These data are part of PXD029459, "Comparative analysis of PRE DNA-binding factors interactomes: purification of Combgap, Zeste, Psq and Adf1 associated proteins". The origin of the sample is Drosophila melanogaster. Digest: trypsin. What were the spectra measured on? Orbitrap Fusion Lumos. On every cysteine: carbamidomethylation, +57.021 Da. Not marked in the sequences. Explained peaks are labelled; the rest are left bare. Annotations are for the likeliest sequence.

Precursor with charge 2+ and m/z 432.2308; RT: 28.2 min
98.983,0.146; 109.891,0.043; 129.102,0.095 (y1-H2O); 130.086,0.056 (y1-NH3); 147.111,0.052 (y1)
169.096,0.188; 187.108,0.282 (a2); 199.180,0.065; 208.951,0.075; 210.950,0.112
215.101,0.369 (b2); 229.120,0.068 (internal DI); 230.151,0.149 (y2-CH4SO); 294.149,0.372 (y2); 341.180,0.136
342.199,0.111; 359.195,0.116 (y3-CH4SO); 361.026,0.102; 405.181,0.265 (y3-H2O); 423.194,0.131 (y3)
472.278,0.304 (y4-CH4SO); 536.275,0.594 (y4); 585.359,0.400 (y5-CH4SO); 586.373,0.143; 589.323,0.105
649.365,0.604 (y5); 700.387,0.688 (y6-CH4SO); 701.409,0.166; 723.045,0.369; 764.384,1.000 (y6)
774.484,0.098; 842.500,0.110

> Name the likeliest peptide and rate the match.
VDILEM[Oxidation]K
Reliability: 99%

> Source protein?
Blanks (blanks, Q9VRL8), residues 14 to 20.

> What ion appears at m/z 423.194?
The peak at m/z 423.194 belongs to y3, i.e. the last 3 residues (EMK), charge 1+.

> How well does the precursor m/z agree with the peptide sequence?
Against the calculated m/z of 432.2308, the error is 0.0 ppm.

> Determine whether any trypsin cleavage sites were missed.
The peptide contains none.